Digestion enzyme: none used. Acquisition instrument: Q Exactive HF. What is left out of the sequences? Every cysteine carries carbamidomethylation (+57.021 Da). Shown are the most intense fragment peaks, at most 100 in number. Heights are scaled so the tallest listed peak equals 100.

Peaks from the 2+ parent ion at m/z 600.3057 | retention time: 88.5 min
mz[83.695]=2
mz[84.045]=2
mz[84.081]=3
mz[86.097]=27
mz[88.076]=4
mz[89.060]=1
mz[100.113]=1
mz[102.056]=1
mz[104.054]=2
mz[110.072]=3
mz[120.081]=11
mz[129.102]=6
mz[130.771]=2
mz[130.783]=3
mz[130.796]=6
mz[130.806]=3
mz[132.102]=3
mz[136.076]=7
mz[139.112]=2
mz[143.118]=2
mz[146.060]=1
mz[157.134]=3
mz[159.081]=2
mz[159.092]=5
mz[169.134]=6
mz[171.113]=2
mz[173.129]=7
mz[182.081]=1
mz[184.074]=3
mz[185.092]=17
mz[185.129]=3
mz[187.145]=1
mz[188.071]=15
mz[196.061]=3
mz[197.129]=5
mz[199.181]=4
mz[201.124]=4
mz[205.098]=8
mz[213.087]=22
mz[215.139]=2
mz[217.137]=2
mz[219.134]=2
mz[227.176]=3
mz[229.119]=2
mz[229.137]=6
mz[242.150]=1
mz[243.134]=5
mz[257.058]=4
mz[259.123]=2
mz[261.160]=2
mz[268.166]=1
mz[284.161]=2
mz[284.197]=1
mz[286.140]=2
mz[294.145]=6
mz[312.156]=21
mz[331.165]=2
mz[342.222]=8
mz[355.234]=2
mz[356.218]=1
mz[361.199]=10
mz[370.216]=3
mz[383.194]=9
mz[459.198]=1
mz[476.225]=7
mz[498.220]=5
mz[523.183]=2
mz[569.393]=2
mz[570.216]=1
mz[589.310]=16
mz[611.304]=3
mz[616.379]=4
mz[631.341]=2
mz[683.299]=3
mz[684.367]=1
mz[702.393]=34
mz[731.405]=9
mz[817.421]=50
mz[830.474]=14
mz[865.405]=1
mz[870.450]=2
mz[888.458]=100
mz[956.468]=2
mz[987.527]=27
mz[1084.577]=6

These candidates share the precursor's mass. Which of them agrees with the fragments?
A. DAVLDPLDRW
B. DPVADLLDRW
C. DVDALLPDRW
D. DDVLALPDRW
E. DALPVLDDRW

B
The b and y ion matches total 7 for A, 14 for B, 4 for C, 4 for D and 4 for E.

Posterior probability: 0.99
Interpreted peaks: y_7 888.458, y_6 817.421, y_5 702.393, y_8 987.527, immonium L/I 86.097, b_2 213.087, b_3 312.156, a_2 185.092, y_4 589.310, y_2 361.199, b_4 383.194, y_1 205.098, y_3 476.225, int. PV-CO 169.134, y_9 1084.577, b_3-H2O 294.145, b_5 498.220, immonium W 159.092, int. PV 197.129, int. DL-CO 201.124, int. LL-CO 199.181, b_6 611.304, int. LL 227.176, a_3 284.161, int. VA-CO 143.118, int. DL 229.119, int. VAD 286.140, y_7-H2O 870.450, int. VA 171.113, int. PVA 268.166, y_3-NH3 459.198